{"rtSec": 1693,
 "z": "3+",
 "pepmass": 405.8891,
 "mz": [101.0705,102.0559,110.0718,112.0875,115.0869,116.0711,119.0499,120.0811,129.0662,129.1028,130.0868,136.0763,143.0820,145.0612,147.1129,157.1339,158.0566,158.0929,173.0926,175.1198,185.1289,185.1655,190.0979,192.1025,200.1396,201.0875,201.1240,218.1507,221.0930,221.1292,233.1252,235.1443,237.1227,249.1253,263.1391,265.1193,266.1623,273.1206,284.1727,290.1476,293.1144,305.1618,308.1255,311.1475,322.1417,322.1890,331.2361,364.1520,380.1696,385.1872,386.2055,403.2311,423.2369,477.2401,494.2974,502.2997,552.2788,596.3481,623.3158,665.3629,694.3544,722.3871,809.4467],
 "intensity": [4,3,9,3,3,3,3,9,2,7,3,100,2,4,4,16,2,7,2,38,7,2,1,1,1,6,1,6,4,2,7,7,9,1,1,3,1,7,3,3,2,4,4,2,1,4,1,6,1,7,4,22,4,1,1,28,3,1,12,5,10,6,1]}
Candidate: TYGANINVVHK
Confidence: 98%
Theoretical neutral mass: 1214.6408 Da
Mass error: +3.9 ppm
Explained intensity: 33%
Bonds covered: 5 of 10
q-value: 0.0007
Protein: ABC3 transporter permease protein domain-containing protein (HMPREF9195_02238, A0AA87NK90)
Protein positions: 51-61
Measured neutral mass: 1214.645 Da
Order not shown by the fragments: T1-Y2, A4-I6, N7-V9
Annotation:
y1	147.1129
y2	284.1727
y5	596.3481
b2	265.1193
b3	322.1417
y1-H2O	129.1028
y1-NH3	130.0868
y2-H2O	266.1623
a2	237.1227
H immonium	110.0718
Y immonium	136.0763
Likely also present: SGYVLDR (2+), giving b2 145.0612, y1 175.1198, y2 290.1476, b3 308.1255, y3 403.2311, y4 502.2997, y5 665.3629, y6 722.3871

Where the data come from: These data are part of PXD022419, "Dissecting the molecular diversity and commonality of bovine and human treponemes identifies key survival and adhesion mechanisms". Conditions of this sample: material: cell pellet. Digest: trypsin. Instrument = Q Exactive.